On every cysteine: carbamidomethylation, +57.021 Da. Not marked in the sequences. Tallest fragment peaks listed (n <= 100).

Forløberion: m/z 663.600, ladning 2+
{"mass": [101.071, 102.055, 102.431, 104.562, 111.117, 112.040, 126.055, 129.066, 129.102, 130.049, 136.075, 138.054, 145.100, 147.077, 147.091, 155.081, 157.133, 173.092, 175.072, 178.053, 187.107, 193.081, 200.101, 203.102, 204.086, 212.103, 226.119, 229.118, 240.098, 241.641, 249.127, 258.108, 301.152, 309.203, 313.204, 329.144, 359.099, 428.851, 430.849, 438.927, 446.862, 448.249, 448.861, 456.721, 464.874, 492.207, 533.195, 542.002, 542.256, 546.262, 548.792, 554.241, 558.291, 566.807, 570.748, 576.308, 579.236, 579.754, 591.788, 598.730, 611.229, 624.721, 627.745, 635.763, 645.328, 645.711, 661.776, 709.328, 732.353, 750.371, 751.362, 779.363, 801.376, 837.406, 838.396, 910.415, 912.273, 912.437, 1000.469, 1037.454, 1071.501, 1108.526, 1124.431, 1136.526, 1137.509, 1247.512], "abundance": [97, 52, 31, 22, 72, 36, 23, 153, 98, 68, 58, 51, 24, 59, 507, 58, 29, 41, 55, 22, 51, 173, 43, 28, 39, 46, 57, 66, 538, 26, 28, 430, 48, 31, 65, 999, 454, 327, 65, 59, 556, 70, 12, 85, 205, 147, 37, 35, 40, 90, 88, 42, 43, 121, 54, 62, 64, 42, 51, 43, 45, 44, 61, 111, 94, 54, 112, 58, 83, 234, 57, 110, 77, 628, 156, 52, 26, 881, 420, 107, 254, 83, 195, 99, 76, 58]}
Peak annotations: none
Possible sequences: unassigned
Neutral mass: 1325.185 Da

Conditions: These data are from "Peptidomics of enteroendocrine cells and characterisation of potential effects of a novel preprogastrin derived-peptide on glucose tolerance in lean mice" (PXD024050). Taxonomy: Mus musculus. Digestion protocol: none (no protease). Instrument for these spectra: Q Exactive.